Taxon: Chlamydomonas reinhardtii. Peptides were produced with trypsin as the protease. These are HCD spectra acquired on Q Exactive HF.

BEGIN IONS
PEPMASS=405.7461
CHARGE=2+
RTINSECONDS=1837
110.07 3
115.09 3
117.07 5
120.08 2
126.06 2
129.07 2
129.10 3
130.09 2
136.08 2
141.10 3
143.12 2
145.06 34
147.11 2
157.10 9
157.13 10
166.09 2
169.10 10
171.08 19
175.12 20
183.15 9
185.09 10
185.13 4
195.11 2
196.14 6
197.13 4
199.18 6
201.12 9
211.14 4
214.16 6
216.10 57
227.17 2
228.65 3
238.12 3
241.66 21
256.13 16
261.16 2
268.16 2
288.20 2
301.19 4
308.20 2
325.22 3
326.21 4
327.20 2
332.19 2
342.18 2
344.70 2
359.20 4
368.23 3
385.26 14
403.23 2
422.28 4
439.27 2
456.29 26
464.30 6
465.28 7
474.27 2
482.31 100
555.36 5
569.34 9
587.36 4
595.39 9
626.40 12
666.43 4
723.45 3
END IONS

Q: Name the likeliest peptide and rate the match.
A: {"SGALPPLR": "almost certain, 99%"}

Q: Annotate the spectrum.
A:
m/z 175.12: y1
m/z 288.20: y2
m/z 385.26: y3
m/z 482.31: y4
m/z 241.66: y4(2+)
m/z 595.39: y5
m/z 666.43: y6
m/z 723.45: y7
m/z 145.06: b2
m/z 216.10: b3
m/z 368.23: y3-NH3
m/z 464.30: y4-H2O
m/z 465.28: y4-NH3
m/z 117.07: a2
m/z 129.07: int. GA
m/z 157.13: int. AL-CO
m/z 183.15: int. LP-CO
m/z 185.13: int. AL
m/z 195.11: int. PP
m/z 211.14: int. LP
m/z 308.20: int. LPP